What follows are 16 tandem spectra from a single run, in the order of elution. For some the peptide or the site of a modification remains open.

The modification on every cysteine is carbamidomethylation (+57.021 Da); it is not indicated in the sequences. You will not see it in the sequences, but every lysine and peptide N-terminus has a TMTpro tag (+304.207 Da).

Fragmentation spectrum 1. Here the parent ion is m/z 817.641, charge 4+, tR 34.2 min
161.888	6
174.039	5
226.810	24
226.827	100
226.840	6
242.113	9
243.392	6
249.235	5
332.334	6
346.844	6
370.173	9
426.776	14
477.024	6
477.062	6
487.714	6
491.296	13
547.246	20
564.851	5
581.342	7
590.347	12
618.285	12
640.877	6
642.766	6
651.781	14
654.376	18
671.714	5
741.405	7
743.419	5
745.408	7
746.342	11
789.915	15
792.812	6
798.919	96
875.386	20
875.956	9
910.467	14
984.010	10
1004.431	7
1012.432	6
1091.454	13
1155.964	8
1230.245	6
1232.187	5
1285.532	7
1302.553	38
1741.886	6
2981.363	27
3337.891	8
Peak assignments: 547.246 (y5), 618.285 (y6 +A), 746.342 (y7 +Q), 875.386 (y8 +E), 1004.431 (y9 +E), 1091.454 (y10 +S), 1302.553 (y12 +PN), 651.781 (y12++), 426.776 (b2++ +KD), 491.296 (b3++ +E), 590.347 (b5++ +PT), 654.376 (b6++ +Q), 741.405 (b8++ +SS), 798.919 (b9++ +D), 875.956 (b11++ +PG), 1285.532 (y12-NH3), 581.342 (b5-H2O++), 789.915 (b9-H2O++), 910.467 (b12-H2O++), 242.113 (PGS internal), 370.173 (PGSQ internal)
Peptide call: KDEPTQSSDPGSQPNSEEQAGGEER (0.99)

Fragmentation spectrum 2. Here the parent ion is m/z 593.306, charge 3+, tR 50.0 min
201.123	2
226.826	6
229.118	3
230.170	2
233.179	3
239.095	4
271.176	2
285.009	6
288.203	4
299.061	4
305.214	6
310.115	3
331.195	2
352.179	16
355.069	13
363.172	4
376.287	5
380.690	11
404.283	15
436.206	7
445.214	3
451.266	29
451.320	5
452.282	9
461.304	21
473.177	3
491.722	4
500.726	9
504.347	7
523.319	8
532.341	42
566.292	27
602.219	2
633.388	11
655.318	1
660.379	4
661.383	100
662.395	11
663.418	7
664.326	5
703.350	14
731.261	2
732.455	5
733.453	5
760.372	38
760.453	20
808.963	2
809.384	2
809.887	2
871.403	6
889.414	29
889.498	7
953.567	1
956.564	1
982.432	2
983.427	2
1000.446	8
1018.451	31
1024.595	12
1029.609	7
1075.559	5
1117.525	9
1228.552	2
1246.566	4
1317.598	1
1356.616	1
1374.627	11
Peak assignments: 288.203 (y2 +IR), 451.266 (y3 +Y), 566.292 (y4 +D), 703.350 (y5 +H), 352.179 (y5++), 760.372 (y6 +G), 380.690 (y6++), 889.414 (y7 +E), 445.214 (y7++), 1018.451 (y8 +E), 1117.525 (y9 +V), 1246.566 (y10 +E), 1317.598 (y11 +A), 1374.627 (y12 +G), 404.283 (b1 +V), 461.304 (b2 +G), 532.341 (b3 +A), 661.383 (b4 +E), 760.453 (b5 +V), 889.498 (b6 +E), 1075.559 (b8 +EG), 664.326 (b10++ +HD), 271.176 (y2-NH3), 871.403 (y7-H2O), 436.206 (y7-H2O++), 1000.446 (y8-H2O), 500.726 (y8-H2O++), 1228.552 (y10-H2O), 1356.616 (y12-H2O), 655.318 (b10-H2O++), 376.287 (a1), 504.347 (a3), 633.388 (a4), 732.455 (a5), 201.123 (EV-CO internal), 229.118 (EV internal), 310.115 (GHD internal), 473.177 (GHDY internal), 305.214 (whole tag)
Peptide call: VGAEVEEGHDYIR (0.99)

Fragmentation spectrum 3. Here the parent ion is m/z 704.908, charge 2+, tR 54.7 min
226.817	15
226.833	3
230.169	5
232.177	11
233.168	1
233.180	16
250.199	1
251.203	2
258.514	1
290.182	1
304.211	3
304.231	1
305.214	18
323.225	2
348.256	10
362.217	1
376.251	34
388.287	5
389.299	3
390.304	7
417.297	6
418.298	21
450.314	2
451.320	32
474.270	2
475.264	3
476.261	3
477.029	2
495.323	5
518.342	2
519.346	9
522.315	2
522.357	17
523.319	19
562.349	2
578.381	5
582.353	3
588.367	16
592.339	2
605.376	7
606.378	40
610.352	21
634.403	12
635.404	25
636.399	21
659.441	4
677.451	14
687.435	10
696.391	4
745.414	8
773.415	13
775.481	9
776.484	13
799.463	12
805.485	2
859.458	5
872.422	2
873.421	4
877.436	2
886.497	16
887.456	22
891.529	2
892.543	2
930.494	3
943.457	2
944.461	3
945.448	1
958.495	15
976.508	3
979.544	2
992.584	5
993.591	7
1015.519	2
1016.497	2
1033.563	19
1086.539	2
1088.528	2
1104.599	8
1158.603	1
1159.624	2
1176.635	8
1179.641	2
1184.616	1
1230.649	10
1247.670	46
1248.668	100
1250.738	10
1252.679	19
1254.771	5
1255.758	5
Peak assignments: 451.320 (y1 +K), 522.357 (y2 +A), 636.399 (y3 +N), 799.463 (y4 +Y), 886.497 (y5 +S), 1033.563 (y6 +F), 376.251 (b1 +A), 523.319 (b2 +F), 610.352 (b3 +S), 773.415 (b4 +Y), 887.456 (b5 +N), 958.495 (b6 +A), 592.339 (b3-H2O), 348.256 (a1), 495.323 (a2), 582.353 (a3), 859.458 (a5), 930.494 (a6), 696.391 (p-NH3++), 305.214 (whole tag)
Peptide call: AFSYNAK (0.99)

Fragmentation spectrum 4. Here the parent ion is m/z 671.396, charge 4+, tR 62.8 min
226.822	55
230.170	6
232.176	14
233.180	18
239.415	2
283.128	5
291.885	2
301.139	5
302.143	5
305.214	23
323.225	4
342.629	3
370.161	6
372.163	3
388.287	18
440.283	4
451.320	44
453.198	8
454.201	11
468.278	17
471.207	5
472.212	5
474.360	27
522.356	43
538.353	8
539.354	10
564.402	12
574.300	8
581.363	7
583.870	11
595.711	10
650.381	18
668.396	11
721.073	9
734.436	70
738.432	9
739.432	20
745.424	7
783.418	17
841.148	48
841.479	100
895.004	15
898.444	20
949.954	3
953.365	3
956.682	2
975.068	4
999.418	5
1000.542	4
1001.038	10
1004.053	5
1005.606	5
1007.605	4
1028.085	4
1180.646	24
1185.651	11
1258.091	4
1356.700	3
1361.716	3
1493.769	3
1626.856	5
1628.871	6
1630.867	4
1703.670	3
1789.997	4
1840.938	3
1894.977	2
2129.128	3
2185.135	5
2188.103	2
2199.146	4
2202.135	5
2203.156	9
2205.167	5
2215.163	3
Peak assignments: 451.320 (y1 +K), 522.356 (y2 +A), 734.436 (y4 +PD), 583.870 (y5++ +K), 595.711 (y7+++ +KW), 468.278 (b1 +Y), 581.363 (b2 +L), 668.396 (b3 +S), 783.418 (b4 +D), 898.444 (b5 +D), 975.068 (b8++ +KWK), 650.381 (b8+++), 721.073 (b10+++ +PD), 440.283 (a1), 305.214 (whole tag)
Peptide call: YLSDDKWKPDAK (0.99)

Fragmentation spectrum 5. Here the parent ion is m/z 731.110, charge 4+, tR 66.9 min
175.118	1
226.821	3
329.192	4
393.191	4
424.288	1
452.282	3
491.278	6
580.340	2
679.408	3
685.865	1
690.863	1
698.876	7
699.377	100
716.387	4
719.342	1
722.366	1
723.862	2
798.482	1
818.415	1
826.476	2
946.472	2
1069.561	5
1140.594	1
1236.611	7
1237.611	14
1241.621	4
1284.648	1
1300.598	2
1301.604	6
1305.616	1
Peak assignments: 175.118 (y1 +R), 491.278 (b2 +GE), 716.387 (b4 +PQ), 699.377 (b4-NH3)
Peptide call: GEPQINFDDIELDDTDDRRPTR (0.60) or anything else (0.40)
Probable co-eluting peptide: FQVFGADAM(+15.99)R [z=2] - 393.191 (y3), 580.340 (b2), 679.408 (b3), 826.476 (b4), 1069.561 (b7), 1140.594 (b8)

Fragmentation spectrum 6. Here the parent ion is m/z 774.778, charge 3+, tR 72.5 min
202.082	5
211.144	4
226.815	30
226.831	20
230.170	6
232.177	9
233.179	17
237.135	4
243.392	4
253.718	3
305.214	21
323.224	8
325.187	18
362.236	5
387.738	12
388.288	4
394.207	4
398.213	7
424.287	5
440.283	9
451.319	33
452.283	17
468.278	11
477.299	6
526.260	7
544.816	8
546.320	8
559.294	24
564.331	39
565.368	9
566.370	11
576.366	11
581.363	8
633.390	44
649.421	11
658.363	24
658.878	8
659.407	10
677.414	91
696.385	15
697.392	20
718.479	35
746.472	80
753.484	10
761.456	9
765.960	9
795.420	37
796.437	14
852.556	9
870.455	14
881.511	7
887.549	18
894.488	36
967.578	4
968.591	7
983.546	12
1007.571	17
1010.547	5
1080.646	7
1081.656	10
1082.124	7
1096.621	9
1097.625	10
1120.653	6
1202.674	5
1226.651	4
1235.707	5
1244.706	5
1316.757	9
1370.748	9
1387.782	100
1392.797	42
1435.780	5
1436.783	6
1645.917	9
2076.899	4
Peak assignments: 559.294 (y5), 658.363 (y6 +V), 795.420 (y7 +H), 398.213 (y7++), 894.488 (y8 +V), 1007.571 (y9 +I), 1120.653 (y10 +L), 1435.780 (y13 +NSN), 1645.917 (y15 +PI), 477.299 (b2 +TA), 564.331 (b3 +S), 677.414 (b4 +I), 887.549 (b6 +PI), 1202.674 (b9 +NSN), 546.320 (b3-H2O), 659.407 (b4-H2O), 649.421 (a4), 325.187 (PIN internal), 440.283 (NLIV internal), 526.260 (PINSN internal), 305.214 (whole tag), 1436.783 (y13 isotope)
Peptide call: TASIPINSNLIVHVGNNVR (0.99)

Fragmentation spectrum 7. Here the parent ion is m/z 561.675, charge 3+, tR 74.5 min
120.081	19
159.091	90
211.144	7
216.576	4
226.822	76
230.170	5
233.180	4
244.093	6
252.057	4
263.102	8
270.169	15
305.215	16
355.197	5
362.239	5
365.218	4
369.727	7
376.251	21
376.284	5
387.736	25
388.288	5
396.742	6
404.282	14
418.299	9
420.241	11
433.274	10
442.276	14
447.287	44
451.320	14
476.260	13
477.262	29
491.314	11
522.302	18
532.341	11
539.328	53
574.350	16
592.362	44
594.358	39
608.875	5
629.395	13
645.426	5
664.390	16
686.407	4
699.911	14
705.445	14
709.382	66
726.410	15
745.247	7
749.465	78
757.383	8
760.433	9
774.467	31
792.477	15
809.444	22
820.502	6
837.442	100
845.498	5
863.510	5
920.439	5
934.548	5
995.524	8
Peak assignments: 442.276 (y4), 539.328 (y5 +P), 270.169 (y5++), 749.465 (y7 +PL), 820.502 (y8 +A), 404.282 (b1 +V), 491.314 (b2 +S), 592.362 (b3 +T), 705.445 (b4 +L), 792.477 (b5 +S), 863.510 (b6 +A), 934.548 (b7 +A), 522.302 (y5-NH3), 574.350 (b3-H2O), 774.467 (b5-H2O), 845.498 (b6-H2O), 376.284 (a1), 365.218 (LPPG internal), 305.215 (whole tag)
Peptide call: VSTLSAAPLPPGLR (0.99)

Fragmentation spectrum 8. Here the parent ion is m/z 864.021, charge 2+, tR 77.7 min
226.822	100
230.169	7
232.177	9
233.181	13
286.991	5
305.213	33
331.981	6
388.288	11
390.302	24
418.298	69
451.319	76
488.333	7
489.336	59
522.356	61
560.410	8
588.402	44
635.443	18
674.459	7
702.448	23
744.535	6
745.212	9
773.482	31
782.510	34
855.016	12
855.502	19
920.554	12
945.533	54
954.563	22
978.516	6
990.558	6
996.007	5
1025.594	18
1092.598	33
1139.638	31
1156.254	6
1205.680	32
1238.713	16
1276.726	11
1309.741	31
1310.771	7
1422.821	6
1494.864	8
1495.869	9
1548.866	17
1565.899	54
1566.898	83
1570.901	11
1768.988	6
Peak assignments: 451.319 (y1 +K), 522.356 (y2 +A), 635.443 (y3 +I), 782.510 (y4 +F), 954.563 (y6 +GD), 1025.594 (y7 +A), 1139.638 (y8 +N), 1238.713 (y9 +V), 1309.741 (y10 +A), 418.298 (b1 +L), 489.336 (b2 +A), 588.402 (b3 +V), 702.448 (b4 +N), 773.482 (b5 +A), 945.533 (b7 +GD), 1092.598 (b8 +F), 1205.680 (b9 +I), 1276.726 (b10 +A), 390.302 (a1), 560.410 (a3), 855.016 (p-H2O++), 855.502 (p-NH3++), 305.213 (whole tag)
Peptide call: LAVNAGDFIAK (0.99)

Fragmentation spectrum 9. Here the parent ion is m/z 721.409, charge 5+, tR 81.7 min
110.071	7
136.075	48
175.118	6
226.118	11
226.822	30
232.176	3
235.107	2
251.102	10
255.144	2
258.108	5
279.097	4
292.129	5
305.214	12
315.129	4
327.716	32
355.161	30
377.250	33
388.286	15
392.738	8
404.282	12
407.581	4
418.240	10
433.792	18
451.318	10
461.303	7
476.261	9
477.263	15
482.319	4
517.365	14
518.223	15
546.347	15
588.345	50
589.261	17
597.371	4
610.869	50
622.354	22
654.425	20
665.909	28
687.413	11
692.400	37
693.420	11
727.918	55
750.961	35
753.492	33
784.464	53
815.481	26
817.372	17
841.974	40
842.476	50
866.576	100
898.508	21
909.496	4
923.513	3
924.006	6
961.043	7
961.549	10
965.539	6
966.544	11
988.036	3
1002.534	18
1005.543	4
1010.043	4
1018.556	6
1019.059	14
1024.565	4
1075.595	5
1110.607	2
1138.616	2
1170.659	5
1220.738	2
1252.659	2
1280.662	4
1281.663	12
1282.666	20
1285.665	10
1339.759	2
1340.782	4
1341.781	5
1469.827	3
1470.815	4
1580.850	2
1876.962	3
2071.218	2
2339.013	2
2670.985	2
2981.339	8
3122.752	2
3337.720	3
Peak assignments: 175.118 (y1 +R), 418.240 (y4 +SGV), 588.345 (y6 +GL), 687.413 (y7 +V), 784.464 (y8 +P), 392.738 (y8++), 898.508 (y9 +N), 665.909 (y10++ +K), 750.961 (y12++ +GI), 815.481 (y13++ +E), 961.043 (y15++ +YQ), 1018.556 (y16++ +D), 1110.607 (y18++ +AI), 404.282 (b1 +V), 517.365 (b2 +L), 654.425 (b3 +H), 327.716 (b3++), 753.492 (b4 +V), 377.250 (b4++), 866.576 (b5 +I), 433.792 (b5++), 482.319 (b6++ +P), 546.347 (b7++ +Q), 1220.738 (b8 +E), 610.869 (b8++), 692.400 (b9++ +Y), 727.918 (b10++ +A), 841.974 (b12++ +ID), 923.513 (b13++ +Y), 1010.043 (y16-NH3++), 226.118 (PQ internal), 235.107 (YA internal), 251.102 (DY-CO internal), 258.108 (QE internal), 279.097 (DY internal), 292.129 (YQ internal), 315.129 (QEG internal), 355.161 (PQE internal), 518.223 (PQEY internal), 589.261 (PQEYA internal), 110.071 (immonium H), 136.075 (immonium Y), 305.214 (whole tag), 842.476 (b12++ isotope), 924.006 (b13++ isotope), 961.549 (y15++ isotope)
Peptide call: VLHVIPQEYAIDYQEGIKNPVGLSGVR (0.99)

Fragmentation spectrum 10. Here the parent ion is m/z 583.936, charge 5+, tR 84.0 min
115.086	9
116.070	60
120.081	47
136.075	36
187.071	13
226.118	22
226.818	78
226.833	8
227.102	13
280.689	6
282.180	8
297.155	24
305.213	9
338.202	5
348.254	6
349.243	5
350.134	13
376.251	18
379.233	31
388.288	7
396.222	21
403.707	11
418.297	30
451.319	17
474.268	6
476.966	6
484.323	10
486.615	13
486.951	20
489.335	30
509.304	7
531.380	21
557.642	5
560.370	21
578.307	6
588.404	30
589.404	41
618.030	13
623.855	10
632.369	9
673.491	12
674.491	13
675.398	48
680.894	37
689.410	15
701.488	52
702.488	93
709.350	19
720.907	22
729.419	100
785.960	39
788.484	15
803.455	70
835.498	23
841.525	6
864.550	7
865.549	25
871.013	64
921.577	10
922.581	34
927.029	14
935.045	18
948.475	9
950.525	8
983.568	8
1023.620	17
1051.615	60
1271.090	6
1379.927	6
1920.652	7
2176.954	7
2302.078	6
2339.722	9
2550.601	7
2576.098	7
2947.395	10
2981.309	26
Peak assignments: 484.323 (y4), 841.525 (y7 +PFI), 632.369 (y10++ +HER), 680.894 (y11++ +P), 729.419 (y12++ +P), 486.615 (y12+++), 785.960 (y13++ +I), 835.498 (y14++ +V), 871.013 (y15++ +A), 935.045 (y16++ +Q), 983.568 (y17++ +P), 376.251 (b1 +A), 489.335 (b2 +L), 560.370 (b3 +A), 675.398 (b4 +D), 803.455 (b6 +AG), 950.525 (b7 +F), 623.855 (y10-NH3++), 720.907 (y12-NH3++), 348.254 (a1), 297.155 (PQA internal), 396.222 (PQAV internal), 509.304 (PQAVI internal), 120.081 (immonium F), 305.213 (whole tag), 486.951 (y12+++ isotope)
Peptide call: ALADAGFPQAVIPPHERPFIPVLR (0.99)

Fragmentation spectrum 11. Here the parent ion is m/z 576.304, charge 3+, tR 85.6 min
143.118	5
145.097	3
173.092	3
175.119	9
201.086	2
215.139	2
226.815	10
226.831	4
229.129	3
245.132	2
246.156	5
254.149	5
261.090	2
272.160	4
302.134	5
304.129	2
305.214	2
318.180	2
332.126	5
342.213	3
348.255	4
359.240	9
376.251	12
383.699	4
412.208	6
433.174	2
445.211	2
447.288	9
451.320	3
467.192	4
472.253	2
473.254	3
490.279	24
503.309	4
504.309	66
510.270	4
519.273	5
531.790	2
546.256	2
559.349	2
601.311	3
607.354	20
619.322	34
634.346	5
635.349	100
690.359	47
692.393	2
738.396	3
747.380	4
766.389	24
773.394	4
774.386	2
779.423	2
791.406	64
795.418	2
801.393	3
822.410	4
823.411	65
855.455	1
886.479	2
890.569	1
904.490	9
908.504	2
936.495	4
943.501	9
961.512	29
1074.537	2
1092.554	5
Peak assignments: 175.119 (y1 +R), 246.156 (y2 +A), 359.240 (y3 +L), 490.279 (y4 +M), 619.322 (y5 +E), 690.359 (y6 +A), 791.406 (y7 +T), 904.490 (y8 +L), 961.512 (y9 +G), 1092.554 (y10 +M), 376.251 (b1 +A), 447.288 (b2 +A), 504.309 (b3 +G), 635.349 (b4 +M), 766.389 (b5 +M), 823.411 (b6 +G), 936.495 (b7 +L), 229.129 (y2-NH3), 342.213 (y3-NH3), 473.254 (y4-NH3), 601.311 (y5-H2O), 773.394 (y7-H2O), 774.386 (y7-NH3), 886.479 (y8-H2O), 943.501 (y9-H2O), 472.253 (y9-H2O++), 1074.537 (y10-H2O), 348.255 (a1), 607.354 (a4), 738.396 (a5), 795.418 (a6), 908.504 (a7), 145.097 (TA-CO internal), 173.092 (TA internal), 201.086 (AE internal), 215.139 (LT internal), 245.132 (ML internal), 254.149 (GLT-H2O internal), 261.090 (EM internal), 272.160 (GLT internal), 302.134 (TAE internal), 332.126 (AEM internal), 433.174 (TAEM internal), 445.211 (AEML internal), 305.214 (whole tag)
Peptide call: AAGMMGLTAEMLAR (0.99)

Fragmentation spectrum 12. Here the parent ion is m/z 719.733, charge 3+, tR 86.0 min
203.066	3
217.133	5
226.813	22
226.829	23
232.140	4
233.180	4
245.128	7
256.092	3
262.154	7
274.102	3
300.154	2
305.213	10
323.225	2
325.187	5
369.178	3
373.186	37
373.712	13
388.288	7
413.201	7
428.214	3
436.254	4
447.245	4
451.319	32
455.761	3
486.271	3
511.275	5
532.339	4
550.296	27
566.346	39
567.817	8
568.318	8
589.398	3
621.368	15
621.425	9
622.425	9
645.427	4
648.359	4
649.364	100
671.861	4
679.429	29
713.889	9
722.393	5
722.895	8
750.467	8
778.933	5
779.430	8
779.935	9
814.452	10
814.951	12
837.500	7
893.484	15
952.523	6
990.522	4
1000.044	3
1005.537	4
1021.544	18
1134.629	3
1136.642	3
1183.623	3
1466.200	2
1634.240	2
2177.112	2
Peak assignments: 451.319 (y1 +K), 566.346 (y2 +D), 679.429 (y3 +L), 750.467 (y4 +A), 837.500 (y5 +S), 952.523 (y6 +D), 1136.642 (y8 +LA), 436.254 (b1 +M), 550.296 (b2 +N), 649.364 (b3 +V), 893.484 (b5 +PF), 1021.544 (b6 +Q), 1134.629 (b7 +L), 621.368 (a3), 203.066 (DS internal), 217.133 (PF-CO internal), 245.128 (PF internal), 256.092 (ADS-H2O internal), 274.102 (ADS internal), 300.154 (LAD internal), 373.186 (PFQ internal), 428.214 (QLAD internal), 486.271 (PFQL internal), 305.213 (whole tag)
Peptide call: MNVPFQLADSALDK (0.99)

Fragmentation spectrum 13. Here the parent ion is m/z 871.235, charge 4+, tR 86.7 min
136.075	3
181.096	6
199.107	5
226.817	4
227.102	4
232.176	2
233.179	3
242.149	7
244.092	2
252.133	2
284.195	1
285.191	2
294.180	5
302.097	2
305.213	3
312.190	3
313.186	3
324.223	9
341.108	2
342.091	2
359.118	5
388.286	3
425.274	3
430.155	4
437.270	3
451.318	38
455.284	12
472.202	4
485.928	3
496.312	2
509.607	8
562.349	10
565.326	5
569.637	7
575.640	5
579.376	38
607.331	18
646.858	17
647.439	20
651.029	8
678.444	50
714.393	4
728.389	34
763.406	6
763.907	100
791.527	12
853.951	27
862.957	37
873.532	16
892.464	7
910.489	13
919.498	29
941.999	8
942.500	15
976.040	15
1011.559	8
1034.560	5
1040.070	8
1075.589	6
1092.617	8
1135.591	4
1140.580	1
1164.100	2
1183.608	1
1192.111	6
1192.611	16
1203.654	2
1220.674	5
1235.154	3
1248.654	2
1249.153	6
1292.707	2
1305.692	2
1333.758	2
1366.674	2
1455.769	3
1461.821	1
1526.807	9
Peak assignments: 451.318 (y1 +K), 647.439 (y3 +PV), 324.223 (y3++), 873.532 (y5 +PE), 437.270 (y5++), 1140.580 (b8), 892.464 (b13++), 941.999 (b14++ +V), 1192.111 (b20++), 1248.654 (b21++ +L), 1220.674 (y20-NH3++), 136.075 (immonium Y), 305.213 (whole tag), 942.500 (b14++ isotope), 1192.611 (b20++ isotope)
Peptide call: SLNFATSDNRPLYVIASDGGLLPEPVK (0.90)
Probable co-eluting peptide: KGNGYYYAPTLLAGALQDDAIVQK [z=4] - 579.376 (y2), 678.444 (y3), 791.527 (y4), 1092.617 (y7), 1333.758 (y9), 1461.821 (y11)

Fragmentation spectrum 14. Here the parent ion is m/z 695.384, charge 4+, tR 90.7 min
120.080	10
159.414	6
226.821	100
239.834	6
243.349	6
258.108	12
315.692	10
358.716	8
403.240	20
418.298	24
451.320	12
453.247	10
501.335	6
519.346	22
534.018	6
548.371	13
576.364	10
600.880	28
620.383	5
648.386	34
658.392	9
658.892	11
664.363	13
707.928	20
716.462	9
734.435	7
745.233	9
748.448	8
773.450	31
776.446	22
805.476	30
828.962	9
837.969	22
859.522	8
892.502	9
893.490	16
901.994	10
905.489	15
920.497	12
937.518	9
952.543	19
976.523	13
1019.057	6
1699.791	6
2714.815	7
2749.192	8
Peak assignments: 600.880 (y7++), 658.392 (y8++ +D), 707.928 (y9++ +V), 773.450 (y10++ +M), 837.969 (y11++ +E), 901.994 (y12++ +Q), 937.518 (y13++ +A), 418.298 (b1 +I), 519.346 (b2 +T), 648.386 (b3 +E), 776.446 (b4 +Q), 905.489 (b5 +E), 976.523 (b6 +A), 828.962 (y11-H2O++), 893.490 (y12-NH3++), 501.335 (b2-H2O), 748.448 (a4), 258.108 (EQ internal), 658.892 (y8++ isotope)
Peptide call: ITEQEAQEMVDHLVMKLR (0.99)

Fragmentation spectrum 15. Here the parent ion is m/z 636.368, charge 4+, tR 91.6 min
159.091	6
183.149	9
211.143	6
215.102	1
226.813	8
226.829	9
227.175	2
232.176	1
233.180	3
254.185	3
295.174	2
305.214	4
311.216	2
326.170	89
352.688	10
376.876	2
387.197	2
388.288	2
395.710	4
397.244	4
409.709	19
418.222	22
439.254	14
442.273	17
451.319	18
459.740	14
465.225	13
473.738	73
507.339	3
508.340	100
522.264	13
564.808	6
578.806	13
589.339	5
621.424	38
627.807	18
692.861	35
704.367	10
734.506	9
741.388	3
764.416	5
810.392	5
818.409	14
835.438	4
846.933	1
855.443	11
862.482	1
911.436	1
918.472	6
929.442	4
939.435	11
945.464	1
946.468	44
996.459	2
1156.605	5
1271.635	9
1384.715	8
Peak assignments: 451.319 (y1 +K), 508.340 (y2 +G), 621.424 (y3 +L), 311.216 (y3++), 734.506 (y4 +L), 442.273 (b1 +H), 589.339 (b2 +F), 295.174 (b2++), 704.367 (b3 +D), 352.688 (b3++), 818.409 (b4 +N), 409.709 (b4++), 946.468 (b5 +Q), 473.738 (b5++), 522.264 (b6++ +P), 1156.605 (b7 +I), 578.806 (b7++), 1271.635 (b8 +D), 1384.715 (b9 +L), 692.861 (b9++), 741.388 (b10++ +P), 855.443 (b12++ +LD), 929.442 (b5-NH3), 465.225 (b5-NH3++), 627.807 (b8-NH3++), 846.933 (b12-NH3++), 918.472 (a5), 183.149 (PI-CO internal), 211.143 (PI internal), 215.102 (DV internal), 227.175 (LL internal), 326.170 (PID internal), 439.254 (PIDL internal), 305.214 (whole tag)
Peptide call: HFDNQPIDLPLDVLLGK (0.99)

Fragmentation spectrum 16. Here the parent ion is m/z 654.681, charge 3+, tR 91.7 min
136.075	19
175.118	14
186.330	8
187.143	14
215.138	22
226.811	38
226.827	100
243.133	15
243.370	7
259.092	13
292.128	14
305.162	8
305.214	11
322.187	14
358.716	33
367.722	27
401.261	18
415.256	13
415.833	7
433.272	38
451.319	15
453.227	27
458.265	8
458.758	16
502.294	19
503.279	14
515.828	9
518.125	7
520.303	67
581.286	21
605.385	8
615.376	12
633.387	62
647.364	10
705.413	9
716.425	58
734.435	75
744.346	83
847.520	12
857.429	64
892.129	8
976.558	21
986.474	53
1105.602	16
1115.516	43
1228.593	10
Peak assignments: 175.118 (y1 +R), 322.187 (y2 +F), 453.227 (y3 +M), 581.286 (y4 +Q), 744.346 (y5 +Y), 857.429 (y6 +L), 986.474 (y7 +E), 1115.516 (y8 +E), 1228.593 (y9 +L), 433.272 (b1 +Q), 520.303 (b2 +S), 633.387 (b3 +L), 734.435 (b4 +T), 847.520 (b5 +L), 976.558 (b6 +E), 1105.602 (b7 +E), 305.162 (y2-NH3), 502.294 (b2-H2O), 503.279 (b2-NH3), 615.376 (b3-H2O), 716.425 (b4-H2O), 187.143 (LT-CO internal), 215.138 (LT internal), 243.133 (LE internal), 259.092 (EE internal), 292.128 (YQ internal), 415.256 (SLTL internal), 136.075 (immonium Y), 305.214 (whole tag)
Peptide call: QSLTLEELYQMFR (0.99)

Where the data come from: Proteins were subjected to digestion with trypsin. MS instrument: Orbitrap Fusion Lumos.